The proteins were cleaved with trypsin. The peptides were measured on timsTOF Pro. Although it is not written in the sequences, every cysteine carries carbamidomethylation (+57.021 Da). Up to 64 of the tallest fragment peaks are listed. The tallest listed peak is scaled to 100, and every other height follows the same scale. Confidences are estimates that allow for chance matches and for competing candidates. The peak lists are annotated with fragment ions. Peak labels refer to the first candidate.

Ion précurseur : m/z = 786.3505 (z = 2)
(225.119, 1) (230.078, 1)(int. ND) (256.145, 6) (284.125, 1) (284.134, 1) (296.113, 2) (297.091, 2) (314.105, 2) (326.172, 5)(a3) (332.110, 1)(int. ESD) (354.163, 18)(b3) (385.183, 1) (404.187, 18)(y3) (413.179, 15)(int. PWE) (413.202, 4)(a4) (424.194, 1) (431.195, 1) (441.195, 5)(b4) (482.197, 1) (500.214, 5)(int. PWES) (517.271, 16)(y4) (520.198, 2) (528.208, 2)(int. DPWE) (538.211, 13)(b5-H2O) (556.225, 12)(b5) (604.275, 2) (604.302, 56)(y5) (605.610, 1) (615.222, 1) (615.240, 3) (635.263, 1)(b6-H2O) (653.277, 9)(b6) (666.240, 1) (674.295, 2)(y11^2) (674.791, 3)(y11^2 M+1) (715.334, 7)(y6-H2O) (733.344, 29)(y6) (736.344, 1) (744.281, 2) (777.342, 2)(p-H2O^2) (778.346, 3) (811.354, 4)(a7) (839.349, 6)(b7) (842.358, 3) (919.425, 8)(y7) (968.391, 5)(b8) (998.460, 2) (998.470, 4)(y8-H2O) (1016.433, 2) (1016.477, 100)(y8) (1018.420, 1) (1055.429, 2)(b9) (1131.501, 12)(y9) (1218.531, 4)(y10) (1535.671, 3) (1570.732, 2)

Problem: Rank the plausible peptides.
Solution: (pyro)-QLESDPWESINDR (prob. 99%)

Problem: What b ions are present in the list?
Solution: b3, b4, b5, b6, b7, b8 and b9.

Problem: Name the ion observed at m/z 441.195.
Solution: m/z 441.195 is identified as b4, representing the first 4 residues (QLES), charge 1+.